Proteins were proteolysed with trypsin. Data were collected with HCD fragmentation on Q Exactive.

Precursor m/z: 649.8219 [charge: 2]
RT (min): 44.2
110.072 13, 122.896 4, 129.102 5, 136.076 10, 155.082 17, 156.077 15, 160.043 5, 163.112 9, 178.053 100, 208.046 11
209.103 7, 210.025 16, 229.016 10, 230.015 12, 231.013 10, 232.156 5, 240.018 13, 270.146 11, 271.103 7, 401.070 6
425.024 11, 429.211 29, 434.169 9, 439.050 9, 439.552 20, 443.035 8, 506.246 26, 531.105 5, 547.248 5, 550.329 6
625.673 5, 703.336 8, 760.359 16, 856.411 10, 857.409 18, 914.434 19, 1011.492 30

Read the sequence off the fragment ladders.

The precursor ion at m/z 649.8219 carries charge 2+, so its neutral mass is 1297.629 Da.

y fragments, read from the C-terminus, starting with one water and one proton (19.018):
y1 156.077: +137.059 = H
y2 271.103: +115.026 = D
y3 434.169: +163.066 = Y
y4 547.248: +113.079 = L/I
y 703.336: +156.088 = a gap consistent with R, or G + V
y 760.359: +57.023 = G
y 857.409: +97.050 = P
y 914.434: +57.025 = G
y 1011.492: +97.058 = P
Spacing between the final y ion and MH+: 287.14 = a gap consistent with M + R, or T + W

So far the sequence reads [287.14 Da]PGPG[156.088 Da]LYDH, with masses in place of the unread parts. L is written for L/I.

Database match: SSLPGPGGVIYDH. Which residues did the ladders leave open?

SSL weighs 287.148, for the gap of 287.14.
GV weighs 156.090, for the gap of 156.088.
Calculated mass 1297.630 Da; observed 1297.629 Da.

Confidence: 99%
Fragment ions:
110.072  Imm-H
136.076  Imm-Y
155.082  int(PG)
156.077  y1
270.146  b3-H2O
271.103  y2
429.211  y8 2+
434.169  y3
506.246  y10 2+
547.248  y4
703.336  y6
760.359  y7
857.409  y8
914.434  y9
1011.492  y10